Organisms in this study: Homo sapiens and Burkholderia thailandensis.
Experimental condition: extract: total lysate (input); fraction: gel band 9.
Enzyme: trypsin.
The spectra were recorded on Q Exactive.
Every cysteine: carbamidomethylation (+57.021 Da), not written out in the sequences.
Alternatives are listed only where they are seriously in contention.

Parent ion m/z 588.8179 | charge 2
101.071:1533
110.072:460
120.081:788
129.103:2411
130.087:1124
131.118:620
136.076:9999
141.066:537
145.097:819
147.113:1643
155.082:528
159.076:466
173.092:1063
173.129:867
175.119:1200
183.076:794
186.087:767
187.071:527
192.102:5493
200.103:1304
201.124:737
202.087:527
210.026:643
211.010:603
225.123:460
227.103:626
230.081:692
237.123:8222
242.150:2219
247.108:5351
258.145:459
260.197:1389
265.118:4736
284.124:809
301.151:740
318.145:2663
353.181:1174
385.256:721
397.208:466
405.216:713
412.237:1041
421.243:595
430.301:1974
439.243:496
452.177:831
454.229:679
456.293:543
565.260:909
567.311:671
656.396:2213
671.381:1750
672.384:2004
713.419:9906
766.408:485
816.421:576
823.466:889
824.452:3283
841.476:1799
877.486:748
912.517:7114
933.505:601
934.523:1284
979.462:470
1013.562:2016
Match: YTAQGPEGLLK (confidence 99%)
Modifications: none | Molecular formula: C53H85N13O17 | Theoretical neutral mass: 1175.6186 Da | Mass error: +2.2 ppm | Bond coverage: 8 of 10 | Residues whose order the peaks leave open: P6-E7, G8-L9
Fragment assignments:
ion	m/z
immonium Q	101.071
y1-H2O+	129.103
y1-NH3+	130.087
immonium Y	136.076
internal-TA-CO	145.097
y1+	147.113
internal-GP	155.082
internal-EG-CO	159.076
internal-TA	173.092
internal-QG	186.087
internal-EG	187.071
internal-AQ	200.103
internal-PE	227.103
a2+	237.123
b2-H2O+	247.108
y2+	260.197
b2+	265.118
internal-GPE	284.124
internal-TAQ	301.151
b3-H2O+	318.145
internal-PEGL	397.208
y8-H2O++	412.237
y8++	421.243
y4+	430.301
y6+	656.396
y7+	713.419
y8-H2O+	823.466
y8-NH3+	824.452
y8+	841.476
y9+	912.517
y10+	1013.562